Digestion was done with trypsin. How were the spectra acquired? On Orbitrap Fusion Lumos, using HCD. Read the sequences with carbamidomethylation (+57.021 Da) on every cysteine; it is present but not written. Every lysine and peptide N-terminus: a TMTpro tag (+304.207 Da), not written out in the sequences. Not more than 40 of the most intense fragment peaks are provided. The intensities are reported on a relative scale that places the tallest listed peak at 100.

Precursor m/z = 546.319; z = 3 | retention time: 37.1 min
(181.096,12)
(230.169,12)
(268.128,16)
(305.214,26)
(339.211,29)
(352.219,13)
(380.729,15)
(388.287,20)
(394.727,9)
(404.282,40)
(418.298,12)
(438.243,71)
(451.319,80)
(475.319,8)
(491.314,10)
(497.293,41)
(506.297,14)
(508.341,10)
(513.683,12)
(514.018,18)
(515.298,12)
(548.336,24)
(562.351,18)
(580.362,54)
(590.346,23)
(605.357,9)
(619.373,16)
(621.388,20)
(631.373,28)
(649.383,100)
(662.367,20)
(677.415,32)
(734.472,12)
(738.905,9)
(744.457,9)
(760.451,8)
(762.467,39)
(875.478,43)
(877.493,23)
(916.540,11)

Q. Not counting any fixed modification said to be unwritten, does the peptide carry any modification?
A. Yes. Modification(s): dehydration on T7.

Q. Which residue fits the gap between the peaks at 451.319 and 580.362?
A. gap=129.043; residue=glutamate (E); residue mass=129.043

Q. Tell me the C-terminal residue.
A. K = lysine.

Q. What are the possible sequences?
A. VSGTLDT[Dehydrated]PEK - high

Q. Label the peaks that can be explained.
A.
mz,ion
451.319,y_1
580.362,y_2
677.415,y_3
339.211,y_3²⁺
760.451,y_4
380.729,y_4²⁺
875.478,y_5
438.243,y_5²⁺
404.282,b_1
491.314,b_2
548.336,b_3
649.383,b_4
762.467,b_5
877.493,b_6
562.351,y_2-H2O
631.373,b_4-H2O
744.457,b_5-H2O
621.388,a_4
734.472,a_5
181.096,T[Dehydrated]P internal
305.214,cleaved tag

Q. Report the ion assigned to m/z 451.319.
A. m/z 451.319 is y_1: the last residue (K), charge 1+.

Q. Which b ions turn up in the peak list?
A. b1, b2, b3, b4, b5 and b6.

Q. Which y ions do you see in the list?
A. y1, y2, y3, y4 and y5.

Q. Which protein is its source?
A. MKI67 FHA domain-interacting nucleolar phosphoprotein (NIFK, Q9BYG3), residues 217 to 226.